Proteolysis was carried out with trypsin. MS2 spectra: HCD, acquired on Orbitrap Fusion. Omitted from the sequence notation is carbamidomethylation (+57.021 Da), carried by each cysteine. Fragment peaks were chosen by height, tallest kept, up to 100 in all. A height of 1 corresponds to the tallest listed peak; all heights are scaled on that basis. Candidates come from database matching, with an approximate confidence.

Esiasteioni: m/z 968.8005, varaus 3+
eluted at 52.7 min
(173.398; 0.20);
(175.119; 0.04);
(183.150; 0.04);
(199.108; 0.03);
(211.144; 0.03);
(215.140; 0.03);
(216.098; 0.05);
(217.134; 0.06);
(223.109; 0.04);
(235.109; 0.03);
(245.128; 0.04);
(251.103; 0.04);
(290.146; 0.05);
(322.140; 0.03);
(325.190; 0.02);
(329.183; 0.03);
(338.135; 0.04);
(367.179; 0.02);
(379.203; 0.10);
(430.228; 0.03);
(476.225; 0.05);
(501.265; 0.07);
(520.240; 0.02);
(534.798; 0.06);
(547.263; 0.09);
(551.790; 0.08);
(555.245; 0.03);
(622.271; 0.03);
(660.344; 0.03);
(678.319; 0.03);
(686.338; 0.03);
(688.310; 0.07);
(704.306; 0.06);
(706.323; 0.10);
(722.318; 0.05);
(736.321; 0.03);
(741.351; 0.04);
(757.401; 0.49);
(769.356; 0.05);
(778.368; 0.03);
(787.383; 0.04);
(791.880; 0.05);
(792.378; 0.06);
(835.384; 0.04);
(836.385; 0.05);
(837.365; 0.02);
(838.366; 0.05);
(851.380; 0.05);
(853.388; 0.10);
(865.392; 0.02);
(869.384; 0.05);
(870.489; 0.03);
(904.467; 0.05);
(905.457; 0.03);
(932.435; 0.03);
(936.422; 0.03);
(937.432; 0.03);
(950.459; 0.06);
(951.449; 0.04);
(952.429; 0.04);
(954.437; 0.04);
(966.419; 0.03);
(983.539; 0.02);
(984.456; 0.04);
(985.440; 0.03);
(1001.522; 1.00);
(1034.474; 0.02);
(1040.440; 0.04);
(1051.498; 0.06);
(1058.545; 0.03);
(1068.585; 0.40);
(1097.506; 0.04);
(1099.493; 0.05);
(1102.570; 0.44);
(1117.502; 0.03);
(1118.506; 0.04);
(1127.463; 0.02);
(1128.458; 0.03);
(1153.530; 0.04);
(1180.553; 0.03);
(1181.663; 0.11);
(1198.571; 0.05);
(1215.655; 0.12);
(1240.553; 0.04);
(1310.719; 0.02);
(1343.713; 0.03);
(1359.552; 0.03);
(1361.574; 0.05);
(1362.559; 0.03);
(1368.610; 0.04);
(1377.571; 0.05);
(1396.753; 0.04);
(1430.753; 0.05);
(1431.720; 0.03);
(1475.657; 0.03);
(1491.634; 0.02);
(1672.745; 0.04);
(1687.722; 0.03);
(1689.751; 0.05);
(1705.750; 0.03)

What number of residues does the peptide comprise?
24 residues in total.

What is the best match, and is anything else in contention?
AYSPTWFTYN[Deamidated]ELSQITPFPIAWDR
Probability correct: 0.95
Could also be: none in contention

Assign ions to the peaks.
175.119 [y1+] | 183.150 [int. PI-CO] | 199.108 [int. PT] | 211.144 [int. PI] | 215.140 [int. IT] | 216.098 [int. SQ] | 217.134 [int. PF-CO] | 223.109 [int. YS-CO] | 235.109 [b2+] | 245.128 [int. PF] | 251.103 [int. YS] | 290.146 [y2+] | 322.140 [b3+] | 329.183 [int. LSQ] | 379.203 [y6++] | 430.228 [int. SQIT] | 476.225 [y3+] | 501.265 [y8++] | 520.240 [b5+] | 547.263 [y4+] | 551.790 [y9++] | 660.344 [y5+] | 688.310 [b6-H2O+] | 706.323 [b6+] | 757.401 [y6+] | 835.384 [b7-H2O+] | 853.388 [b7+] | 904.467 [y7+] | 936.422 [b8-H2O+] | 937.432 [b8-H2O+ M+1] | 954.437 [b8+] | 1001.522 [y8+] | 1099.493 [b9-H2O+] | 1102.570 [y9+] | 1117.502 [b9+] | 1118.506 [b9+ M+1] | 1215.655 [y10+] | 1343.713 [y11+] | 1361.574 [b11+] | 1430.753 [y12+] | 1689.751 [b14+]

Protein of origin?
Bacterial extracellular solute-binding protein (FEAC_09250, A0A0D8FVB3), residues 176 to 199.

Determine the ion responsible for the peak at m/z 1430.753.
m/z 1430.753 = y12+; the last 12 residues (SQITPFPIAWDR), charge 1+.

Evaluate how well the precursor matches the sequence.
Calculated m/z: 968.8008; error: -0.3 ppm.

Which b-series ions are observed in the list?
b2, b3, b5, b6, b7, b8, b9, b11 and b14.